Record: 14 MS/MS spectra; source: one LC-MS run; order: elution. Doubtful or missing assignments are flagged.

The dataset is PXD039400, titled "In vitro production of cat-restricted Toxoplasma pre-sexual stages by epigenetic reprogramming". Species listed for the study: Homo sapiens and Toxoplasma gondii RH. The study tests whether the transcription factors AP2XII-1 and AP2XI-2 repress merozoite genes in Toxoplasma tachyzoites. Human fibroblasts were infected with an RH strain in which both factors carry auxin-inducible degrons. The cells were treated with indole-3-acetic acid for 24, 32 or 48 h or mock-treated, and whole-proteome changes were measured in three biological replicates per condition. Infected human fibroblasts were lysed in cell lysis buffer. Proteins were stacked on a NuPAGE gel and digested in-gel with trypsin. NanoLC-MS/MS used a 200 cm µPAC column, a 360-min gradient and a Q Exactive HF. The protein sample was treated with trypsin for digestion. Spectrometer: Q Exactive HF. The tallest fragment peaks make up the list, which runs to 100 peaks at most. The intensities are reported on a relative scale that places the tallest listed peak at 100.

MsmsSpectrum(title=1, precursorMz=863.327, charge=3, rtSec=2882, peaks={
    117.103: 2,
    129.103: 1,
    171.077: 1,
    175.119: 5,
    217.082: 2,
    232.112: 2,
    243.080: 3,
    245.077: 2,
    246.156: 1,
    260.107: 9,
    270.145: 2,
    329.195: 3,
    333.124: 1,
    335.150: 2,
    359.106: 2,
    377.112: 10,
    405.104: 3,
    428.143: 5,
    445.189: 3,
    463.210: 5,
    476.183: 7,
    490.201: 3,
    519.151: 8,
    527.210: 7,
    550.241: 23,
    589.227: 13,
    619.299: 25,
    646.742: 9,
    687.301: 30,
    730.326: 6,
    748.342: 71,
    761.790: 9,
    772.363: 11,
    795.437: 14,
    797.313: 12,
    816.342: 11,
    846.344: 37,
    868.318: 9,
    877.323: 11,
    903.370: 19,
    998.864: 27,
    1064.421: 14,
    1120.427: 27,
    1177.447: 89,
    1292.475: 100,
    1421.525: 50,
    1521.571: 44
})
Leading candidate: VC[Carbamidomethyl]TDIDEC[Carbamidomethyl]ATEN[Deamidated]GGC[Carbamidomethyl]SEHSQC[Carbamidomethyl]R picked at isotope +2 [90%]
Modifications: carbamidomethylation on C2, carbamidomethylation on C8, deamidation on N12, carbamidomethylation on C15 and carbamidomethylation on C21
Protein's organism: Toxoplasma gondii
Fragment annotation: y1 +R 175.119, y2 +C[Carbamidomethyl] 335.150, y3 +Q 463.210, y3++ 232.112, y4 +S 550.241, y5 +H 687.301, y6 +E 816.342, y7 +S 903.370, y9 +GC[Carbamidomethyl] 1120.427, y10 +G 1177.447, y10++ 589.227, y11 +N[Deamidated] 1292.475, y11++ 646.742, y12 +E 1421.525, y13++ +T 761.790, y14++ +A 797.313, y15++ +C[Carbamidomethyl] 877.323, b2 +VC[Carbamidomethyl] 260.107, b4 +TD 476.183, y15-H2O++ 868.318, internal-TD 217.082, internal-DE 245.077, internal-C[Carbamidomethyl]AT 333.124, internal-C[Carbamidomethyl]TD 377.112, internal-C[Carbamidomethyl]TDI 490.201

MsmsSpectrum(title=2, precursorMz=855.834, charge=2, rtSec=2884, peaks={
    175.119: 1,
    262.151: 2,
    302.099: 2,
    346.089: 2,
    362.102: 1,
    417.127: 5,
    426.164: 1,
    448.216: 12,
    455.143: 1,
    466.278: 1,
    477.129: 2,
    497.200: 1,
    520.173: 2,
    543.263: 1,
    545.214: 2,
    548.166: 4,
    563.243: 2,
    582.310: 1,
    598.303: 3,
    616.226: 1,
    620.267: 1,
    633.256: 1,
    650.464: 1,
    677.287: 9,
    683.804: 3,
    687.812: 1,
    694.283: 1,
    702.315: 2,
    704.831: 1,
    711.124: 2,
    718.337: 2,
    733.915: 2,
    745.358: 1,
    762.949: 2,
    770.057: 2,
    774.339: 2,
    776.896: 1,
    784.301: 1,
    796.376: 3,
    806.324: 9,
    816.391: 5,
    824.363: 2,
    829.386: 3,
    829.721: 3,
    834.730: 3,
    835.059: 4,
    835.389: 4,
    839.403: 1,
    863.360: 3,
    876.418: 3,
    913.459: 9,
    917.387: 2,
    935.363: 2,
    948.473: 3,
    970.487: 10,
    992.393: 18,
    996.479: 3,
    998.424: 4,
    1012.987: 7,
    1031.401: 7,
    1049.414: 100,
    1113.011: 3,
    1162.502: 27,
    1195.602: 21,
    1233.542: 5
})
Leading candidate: DEGDKDEGEDGGQSDR picked at isotope +2 [55%]
Fragment annotation: y1 +R 175.119, y10 1049.414, b3 +DEG 302.099, b4 +D 417.127, y10-H2O 1031.401

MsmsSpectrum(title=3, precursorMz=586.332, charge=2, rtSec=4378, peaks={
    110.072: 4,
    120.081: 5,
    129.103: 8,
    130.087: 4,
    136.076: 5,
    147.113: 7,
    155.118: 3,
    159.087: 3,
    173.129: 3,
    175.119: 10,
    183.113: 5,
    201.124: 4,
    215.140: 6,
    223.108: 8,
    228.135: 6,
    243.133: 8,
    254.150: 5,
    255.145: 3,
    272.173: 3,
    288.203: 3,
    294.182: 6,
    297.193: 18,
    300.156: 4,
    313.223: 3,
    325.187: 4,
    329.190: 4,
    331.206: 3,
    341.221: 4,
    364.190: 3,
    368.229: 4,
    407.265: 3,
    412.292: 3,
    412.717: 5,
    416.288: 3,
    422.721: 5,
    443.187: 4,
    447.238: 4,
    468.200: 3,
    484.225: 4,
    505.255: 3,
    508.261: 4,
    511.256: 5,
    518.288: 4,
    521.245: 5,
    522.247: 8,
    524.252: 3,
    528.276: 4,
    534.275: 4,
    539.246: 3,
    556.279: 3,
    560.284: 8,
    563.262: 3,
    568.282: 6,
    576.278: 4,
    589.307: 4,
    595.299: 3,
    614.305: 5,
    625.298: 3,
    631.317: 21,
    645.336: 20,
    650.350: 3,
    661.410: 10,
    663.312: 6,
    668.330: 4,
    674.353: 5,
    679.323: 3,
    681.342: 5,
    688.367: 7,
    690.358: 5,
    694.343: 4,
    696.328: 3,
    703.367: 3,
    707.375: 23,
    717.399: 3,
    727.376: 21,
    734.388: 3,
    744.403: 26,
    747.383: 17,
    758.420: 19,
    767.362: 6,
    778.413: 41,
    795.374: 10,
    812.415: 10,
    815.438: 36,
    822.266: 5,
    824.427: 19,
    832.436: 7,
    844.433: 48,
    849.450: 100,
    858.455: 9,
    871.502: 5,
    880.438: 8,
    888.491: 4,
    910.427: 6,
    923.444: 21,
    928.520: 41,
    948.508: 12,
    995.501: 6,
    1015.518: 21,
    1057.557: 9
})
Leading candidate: IELALAEQQR picked at isotope +1 [99%]
Modifications: none
Fragment annotation: y1 +R 175.119, y4 +EQQ 560.284, y5 +A 631.317, y6 +L 744.403, y7 +A 815.438, y8 +L 928.520, y9 +E 1057.557, b2 +IE 243.133, y6-NH3 727.376, y6-NH3++ 364.190, a2 215.140

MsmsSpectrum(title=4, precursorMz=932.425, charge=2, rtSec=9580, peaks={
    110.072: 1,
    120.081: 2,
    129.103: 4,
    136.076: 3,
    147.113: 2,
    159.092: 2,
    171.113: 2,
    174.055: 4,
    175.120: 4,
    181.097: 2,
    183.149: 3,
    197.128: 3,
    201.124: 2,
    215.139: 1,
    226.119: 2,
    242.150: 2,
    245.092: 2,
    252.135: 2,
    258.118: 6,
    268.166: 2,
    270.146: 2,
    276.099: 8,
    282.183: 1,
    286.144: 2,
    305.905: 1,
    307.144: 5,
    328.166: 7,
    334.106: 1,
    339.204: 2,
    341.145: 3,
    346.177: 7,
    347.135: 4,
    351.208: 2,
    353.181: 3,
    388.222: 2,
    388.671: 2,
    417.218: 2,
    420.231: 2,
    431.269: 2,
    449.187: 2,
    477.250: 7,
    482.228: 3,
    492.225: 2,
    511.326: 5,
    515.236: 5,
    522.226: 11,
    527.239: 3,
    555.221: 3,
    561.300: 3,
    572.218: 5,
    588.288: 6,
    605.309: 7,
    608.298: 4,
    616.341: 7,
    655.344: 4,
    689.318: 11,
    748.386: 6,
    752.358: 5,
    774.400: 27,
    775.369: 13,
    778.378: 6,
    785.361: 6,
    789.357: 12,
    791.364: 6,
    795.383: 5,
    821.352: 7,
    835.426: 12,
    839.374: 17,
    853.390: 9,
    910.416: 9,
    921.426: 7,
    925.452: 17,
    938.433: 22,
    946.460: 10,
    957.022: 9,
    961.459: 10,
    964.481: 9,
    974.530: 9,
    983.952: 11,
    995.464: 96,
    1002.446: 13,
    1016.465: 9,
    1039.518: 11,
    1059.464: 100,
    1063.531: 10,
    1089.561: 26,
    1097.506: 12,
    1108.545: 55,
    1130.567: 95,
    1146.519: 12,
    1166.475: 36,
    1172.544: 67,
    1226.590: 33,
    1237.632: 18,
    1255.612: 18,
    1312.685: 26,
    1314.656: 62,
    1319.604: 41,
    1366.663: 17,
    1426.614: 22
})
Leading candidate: TTTM[Oxidation]GEYVESLIMEDK picked at isotope +1 [55%]
Fragment annotation: y1 +K 147.113, y4 +MED 522.226, y6 +LI 748.386, y7 +S 835.426, y8 +E 964.481, y9 +V 1063.531, y10 +Y 1226.590, y1-H2O 129.103, y8-H2O 946.460, b3-H2O 286.144, imm. Y 136.076

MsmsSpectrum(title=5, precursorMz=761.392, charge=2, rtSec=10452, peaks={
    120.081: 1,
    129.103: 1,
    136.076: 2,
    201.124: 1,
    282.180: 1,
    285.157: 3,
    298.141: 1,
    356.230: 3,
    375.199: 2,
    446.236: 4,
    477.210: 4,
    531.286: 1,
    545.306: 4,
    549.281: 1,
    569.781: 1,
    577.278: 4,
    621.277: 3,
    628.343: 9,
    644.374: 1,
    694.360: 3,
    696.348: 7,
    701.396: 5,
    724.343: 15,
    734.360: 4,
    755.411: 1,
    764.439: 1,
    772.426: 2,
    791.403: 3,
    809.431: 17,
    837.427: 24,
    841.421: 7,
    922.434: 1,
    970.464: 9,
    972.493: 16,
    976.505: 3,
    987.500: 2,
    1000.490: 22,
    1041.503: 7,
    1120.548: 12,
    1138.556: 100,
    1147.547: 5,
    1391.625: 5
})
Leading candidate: GVAGVPAEFSIW[Dioxidation]TR [40%]
Fragment annotation: y5 694.360, y6 +F 841.421, y7 +E 970.464, y8 +A 1041.503, y9 +P 1138.556, y9++ 569.781, b4 285.157, y3-NH3 477.210, y9-H2O 1120.548, a2 129.103, internal-SI 201.124, internal-PAE 298.141, imm. F 120.081

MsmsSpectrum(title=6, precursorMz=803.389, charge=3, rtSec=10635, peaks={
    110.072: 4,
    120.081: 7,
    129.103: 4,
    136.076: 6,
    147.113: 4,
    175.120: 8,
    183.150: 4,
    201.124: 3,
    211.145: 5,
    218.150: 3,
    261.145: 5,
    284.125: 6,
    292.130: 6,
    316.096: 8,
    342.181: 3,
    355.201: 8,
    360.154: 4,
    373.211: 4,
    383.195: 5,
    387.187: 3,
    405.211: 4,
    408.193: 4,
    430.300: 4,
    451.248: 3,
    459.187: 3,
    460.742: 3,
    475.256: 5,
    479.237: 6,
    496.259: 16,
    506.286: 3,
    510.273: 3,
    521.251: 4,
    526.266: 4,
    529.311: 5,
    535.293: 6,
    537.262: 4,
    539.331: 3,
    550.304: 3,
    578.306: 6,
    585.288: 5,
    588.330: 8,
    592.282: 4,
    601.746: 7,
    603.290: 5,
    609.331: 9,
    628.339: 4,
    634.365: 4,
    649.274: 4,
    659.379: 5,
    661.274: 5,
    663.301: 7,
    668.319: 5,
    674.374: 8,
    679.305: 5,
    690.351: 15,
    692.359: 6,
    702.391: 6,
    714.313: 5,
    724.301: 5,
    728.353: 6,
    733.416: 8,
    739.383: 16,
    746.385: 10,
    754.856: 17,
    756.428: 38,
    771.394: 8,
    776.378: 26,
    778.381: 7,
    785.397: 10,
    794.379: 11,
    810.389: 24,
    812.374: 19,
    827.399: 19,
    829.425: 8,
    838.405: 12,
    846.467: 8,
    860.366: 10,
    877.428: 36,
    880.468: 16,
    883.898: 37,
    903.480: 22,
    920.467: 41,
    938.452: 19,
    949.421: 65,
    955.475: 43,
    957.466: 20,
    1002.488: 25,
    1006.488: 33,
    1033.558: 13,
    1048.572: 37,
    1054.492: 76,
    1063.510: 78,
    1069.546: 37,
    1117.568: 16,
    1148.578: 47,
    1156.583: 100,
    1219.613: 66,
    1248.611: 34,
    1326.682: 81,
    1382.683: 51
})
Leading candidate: VSLPLMGSDGSDGKWTLEETER picked at isotope +1 [99%]
Modifications: none
Protein's organism: Toxoplasma gondii
Fragment annotation: y1 +R 175.120, y3 +TE 405.211, y5 +EE 663.301, y6 +L 776.378, y7 +T 877.428, y8 +W 1063.510, y10 +GK 1248.611, y16++ 883.898, y17++ +M 949.421, y19++ +PL 1054.492, b10 957.466

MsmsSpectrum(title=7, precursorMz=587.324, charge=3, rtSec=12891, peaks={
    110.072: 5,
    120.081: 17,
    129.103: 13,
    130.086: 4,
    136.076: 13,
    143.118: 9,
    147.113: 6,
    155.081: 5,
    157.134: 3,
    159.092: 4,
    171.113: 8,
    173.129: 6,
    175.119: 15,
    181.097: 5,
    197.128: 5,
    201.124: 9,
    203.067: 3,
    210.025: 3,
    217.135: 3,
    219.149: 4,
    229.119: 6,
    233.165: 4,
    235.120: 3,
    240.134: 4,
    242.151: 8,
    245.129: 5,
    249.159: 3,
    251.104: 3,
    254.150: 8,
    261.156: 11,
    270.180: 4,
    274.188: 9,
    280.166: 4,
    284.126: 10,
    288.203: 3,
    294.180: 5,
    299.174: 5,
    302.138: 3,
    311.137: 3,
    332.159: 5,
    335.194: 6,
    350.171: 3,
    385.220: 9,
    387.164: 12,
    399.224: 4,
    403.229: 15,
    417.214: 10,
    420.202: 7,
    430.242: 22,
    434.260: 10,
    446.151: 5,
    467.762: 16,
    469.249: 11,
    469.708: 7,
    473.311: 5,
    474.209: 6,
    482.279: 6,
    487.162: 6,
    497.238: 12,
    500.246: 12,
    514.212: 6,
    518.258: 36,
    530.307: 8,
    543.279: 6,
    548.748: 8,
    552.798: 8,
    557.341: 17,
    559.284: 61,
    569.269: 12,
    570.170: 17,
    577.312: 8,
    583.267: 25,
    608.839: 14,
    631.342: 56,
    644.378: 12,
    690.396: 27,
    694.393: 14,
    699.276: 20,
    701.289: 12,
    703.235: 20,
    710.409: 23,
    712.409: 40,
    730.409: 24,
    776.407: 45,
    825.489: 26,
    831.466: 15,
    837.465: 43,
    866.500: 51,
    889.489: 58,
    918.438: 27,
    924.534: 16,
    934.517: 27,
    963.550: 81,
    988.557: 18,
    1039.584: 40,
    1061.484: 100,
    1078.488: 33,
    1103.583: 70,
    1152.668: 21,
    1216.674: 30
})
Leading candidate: DSVAAVLDVLAM[Oxidation]KPGTR picked at isotope +1 [99%]
Modifications: oxidation on M12
Protein's organism: Toxoplasma gondii
Fragment annotation: y1 +R 175.119, y4 +PGT 430.242, y7 +AM[Oxidation]K 776.407, y8 +L 889.489, y9 +V 988.557, y10 +D 1103.583, y11 +L 1216.674, y11++ 608.839, b2 +DS 203.067, b3 +V 302.138, b6 +AAV 543.279, y7-CH4SO 712.409, y10-CH4SO 1039.584, y11-CH4SO 1152.668, b3-H2O 284.126

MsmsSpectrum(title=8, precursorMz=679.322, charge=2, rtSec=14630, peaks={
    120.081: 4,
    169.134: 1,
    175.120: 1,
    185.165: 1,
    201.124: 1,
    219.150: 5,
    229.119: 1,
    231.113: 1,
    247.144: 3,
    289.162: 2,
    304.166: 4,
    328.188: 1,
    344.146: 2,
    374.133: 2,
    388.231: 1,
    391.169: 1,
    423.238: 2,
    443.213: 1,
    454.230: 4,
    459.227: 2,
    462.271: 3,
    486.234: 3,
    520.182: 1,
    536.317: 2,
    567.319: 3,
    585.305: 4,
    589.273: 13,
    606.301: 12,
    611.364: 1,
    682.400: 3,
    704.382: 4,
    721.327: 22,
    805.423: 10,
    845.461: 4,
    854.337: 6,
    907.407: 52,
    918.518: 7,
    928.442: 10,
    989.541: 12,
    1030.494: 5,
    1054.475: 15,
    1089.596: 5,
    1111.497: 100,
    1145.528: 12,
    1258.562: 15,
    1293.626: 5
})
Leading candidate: VFGFWDW[Dioxidation]VGGR [90%]
Modifications: dioxidation on W7
Fragment annotation: y1 +R 175.120, y3 +GG 289.162, y4 +V 388.231, y5 +W[Dioxidation] 606.301, y6 +D 721.327, y7 +W 907.407, y8 +F 1054.475, y9 +G 1111.497, y10 +F 1258.562, b2 +VF 247.144, b3 +G 304.166, y5-NH3 589.273, a2 219.150, internal-WDW[Dioxidation] 520.182, imm. F 120.081

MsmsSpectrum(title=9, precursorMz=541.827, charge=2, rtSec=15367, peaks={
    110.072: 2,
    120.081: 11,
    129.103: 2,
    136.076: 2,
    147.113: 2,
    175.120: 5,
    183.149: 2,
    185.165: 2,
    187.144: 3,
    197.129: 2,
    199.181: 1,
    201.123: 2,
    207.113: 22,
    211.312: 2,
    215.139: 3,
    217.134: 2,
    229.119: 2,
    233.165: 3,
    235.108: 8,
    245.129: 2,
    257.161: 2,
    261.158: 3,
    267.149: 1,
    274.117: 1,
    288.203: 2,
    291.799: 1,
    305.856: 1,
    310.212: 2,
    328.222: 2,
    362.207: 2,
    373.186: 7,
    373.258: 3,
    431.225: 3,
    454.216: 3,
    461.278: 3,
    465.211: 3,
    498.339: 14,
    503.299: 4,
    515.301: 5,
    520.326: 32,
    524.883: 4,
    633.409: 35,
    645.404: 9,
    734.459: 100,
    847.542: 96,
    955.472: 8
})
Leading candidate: SFLTIFVVR picked at isotope +1 [99%]
Modifications: none
Fragment annotation: y1 +R 175.120, y3 +VV 373.258, y4 +F 520.326, y5 +I 633.409, y6 +T 734.459, y7 +L 847.542, b2 +SF 235.108, y2-NH3 257.161, y4-NH3 503.299, b4-H2O 431.225, a2 207.113, internal-LT-CO 187.144, internal-LT-H2O 197.129, internal-LT 215.139, internal-FL-CO 233.165, internal-FL 261.158, internal-LTI-H2O 310.212, internal-LTI 328.222, internal-FLT 362.207, internal-TIFV 461.278, imm. F 120.081

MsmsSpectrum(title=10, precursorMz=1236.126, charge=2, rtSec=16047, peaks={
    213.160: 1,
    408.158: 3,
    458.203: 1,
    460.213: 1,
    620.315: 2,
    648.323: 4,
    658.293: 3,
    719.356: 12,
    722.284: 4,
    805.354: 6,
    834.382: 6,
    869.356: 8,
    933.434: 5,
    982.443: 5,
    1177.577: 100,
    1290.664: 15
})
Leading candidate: VLVPYM[Oxidation]GGAEFLPFVDAGEESVK picked at isotope +1 [90%]
Modifications: oxidation on M6
Protein's organism: Toxoplasma gondii
Fragment annotation: y6 648.323, y7 +A 719.356, y8 +D 834.382, y11 +PFV 1177.577, y12 +L 1290.664, b2 +VL 213.160, internal-PYM[Oxidation] 408.158

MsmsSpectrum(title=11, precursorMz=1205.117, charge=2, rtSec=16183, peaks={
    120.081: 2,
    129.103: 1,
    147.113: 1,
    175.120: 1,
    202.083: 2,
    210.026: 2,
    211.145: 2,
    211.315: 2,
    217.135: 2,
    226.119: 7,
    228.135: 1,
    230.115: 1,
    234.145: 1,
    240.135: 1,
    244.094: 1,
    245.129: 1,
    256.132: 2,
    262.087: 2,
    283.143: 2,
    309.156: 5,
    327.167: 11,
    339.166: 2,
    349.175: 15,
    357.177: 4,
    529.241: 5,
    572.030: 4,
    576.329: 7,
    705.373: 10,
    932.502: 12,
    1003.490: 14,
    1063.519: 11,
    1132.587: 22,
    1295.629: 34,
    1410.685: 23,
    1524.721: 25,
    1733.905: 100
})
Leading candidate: SNFPQTPLIDYAEQVEQVTTK picked at isotope +1 [90%]
Modifications: none
Protein's organism: Toxoplasma gondii
Fragment annotation: y1 +K 147.113, y5 576.329, y6 +E 705.373, y8 +QV 932.502, y10 +AE 1132.587, y11 +Y 1295.629, y12 +D 1410.685, y15 +PLI 1733.905, b2 +SN 202.083, y1-H2O 129.103, internal-PL 211.145, internal-FP-CO 217.135, internal-PQ 226.119, internal-QV 228.135, internal-QT 230.115, internal-FP 245.129, internal-PQT-H2O 309.156, internal-PQT 327.167, internal-EQV-H2O 339.166, internal-EQV 357.177, imm. F 120.081

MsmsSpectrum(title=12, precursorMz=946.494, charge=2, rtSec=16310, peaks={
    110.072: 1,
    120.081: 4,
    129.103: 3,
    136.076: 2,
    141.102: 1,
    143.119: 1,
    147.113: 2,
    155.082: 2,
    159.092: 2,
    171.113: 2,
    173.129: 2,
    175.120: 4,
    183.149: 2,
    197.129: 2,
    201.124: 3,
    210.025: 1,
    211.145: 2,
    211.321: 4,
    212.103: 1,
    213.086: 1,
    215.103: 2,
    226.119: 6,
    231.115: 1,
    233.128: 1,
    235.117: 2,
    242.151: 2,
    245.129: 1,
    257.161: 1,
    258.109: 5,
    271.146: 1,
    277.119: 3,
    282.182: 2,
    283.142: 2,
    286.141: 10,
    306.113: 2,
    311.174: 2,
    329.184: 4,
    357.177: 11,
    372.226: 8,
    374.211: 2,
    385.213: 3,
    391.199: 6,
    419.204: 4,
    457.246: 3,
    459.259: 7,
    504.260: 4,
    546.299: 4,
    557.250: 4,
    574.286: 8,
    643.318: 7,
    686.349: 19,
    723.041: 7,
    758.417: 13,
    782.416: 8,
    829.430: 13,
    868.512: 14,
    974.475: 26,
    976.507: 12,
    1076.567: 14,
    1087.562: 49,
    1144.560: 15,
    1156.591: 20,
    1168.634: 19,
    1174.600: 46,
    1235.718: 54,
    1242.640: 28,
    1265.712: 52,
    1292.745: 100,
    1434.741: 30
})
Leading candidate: VDAAVFLSLSEALDSPQK picked at isotope +2 [90%]
Modifications: none
Fragment annotation: y1 +K 147.113, y3 +PQ 372.226, y4 +S 459.259, y5 +D 574.286, y7 +AL 758.417, y9 +SE 974.475, y10 +L 1087.562, y11 +S 1174.600, y13 +FL 1434.741, b2 +VD 215.103, b3 +A 286.141, b4 +A 357.177, y1-H2O 129.103, y2-H2O 257.161, y5-NH3 557.250, y11-H2O 1156.591, a4 329.184, internal-AAV 242.151, internal-DAA 258.109, imm. F 120.081

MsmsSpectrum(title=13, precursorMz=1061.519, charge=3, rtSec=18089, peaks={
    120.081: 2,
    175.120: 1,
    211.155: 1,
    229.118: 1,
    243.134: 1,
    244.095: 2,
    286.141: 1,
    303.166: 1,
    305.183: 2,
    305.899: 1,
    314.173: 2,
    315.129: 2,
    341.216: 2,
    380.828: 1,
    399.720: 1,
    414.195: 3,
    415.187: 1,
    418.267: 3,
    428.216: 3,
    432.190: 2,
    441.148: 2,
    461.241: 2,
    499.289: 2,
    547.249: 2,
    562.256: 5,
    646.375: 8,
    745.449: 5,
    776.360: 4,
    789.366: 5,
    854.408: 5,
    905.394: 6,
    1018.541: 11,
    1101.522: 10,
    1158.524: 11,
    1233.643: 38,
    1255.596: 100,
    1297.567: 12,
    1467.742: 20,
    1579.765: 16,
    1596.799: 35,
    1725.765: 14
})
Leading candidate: LEALFPATWGFEYTEVAPGPVEVDGGEGSR picked at isotope +2 [90%]
Modifications: none
Protein's organism: Toxoplasma gondii
Fragment annotation: y1 +R 175.120, y6 562.256, y8 +VD 776.360, y9 +E 905.394, y11 +PV 1101.522, y12 +G 1158.524, y13 +P 1255.596, b2 +LE 243.134, b3 +A 314.173, b11 1233.643, internal-EV 229.118, internal-GGE 244.095, internal-EALF 461.241, imm. F 120.081

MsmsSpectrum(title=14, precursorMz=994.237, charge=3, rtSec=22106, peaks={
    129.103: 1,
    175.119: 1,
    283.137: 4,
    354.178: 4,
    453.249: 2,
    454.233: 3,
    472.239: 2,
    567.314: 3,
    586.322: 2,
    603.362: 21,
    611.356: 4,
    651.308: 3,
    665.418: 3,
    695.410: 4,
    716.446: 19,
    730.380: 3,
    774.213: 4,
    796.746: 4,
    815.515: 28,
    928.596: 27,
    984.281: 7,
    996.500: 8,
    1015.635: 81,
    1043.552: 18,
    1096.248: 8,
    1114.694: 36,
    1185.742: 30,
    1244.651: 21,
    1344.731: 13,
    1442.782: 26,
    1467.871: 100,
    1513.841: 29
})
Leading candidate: ALKPDLQLYSDVVAPGQAVSLVLPALFR [90%]
Modifications: none
Protein's organism: Toxoplasma gondii
Fragment annotation: y1 +R 175.119, y5 603.362, y6 +L 716.446, y7 +V 815.515, y8 +L 928.596, y9 +S 1015.635, y10 +V 1114.694, y11 +A 1185.742, y14 +PGQ 1467.871, b11 1244.651, b13 +VV 1442.782, b14 +A 1513.841, internal-APGQ 354.178, internal-PGQAV 453.249, internal-PDLQ 454.233, internal-PDLQL 567.314, internal-PDLQLY 730.380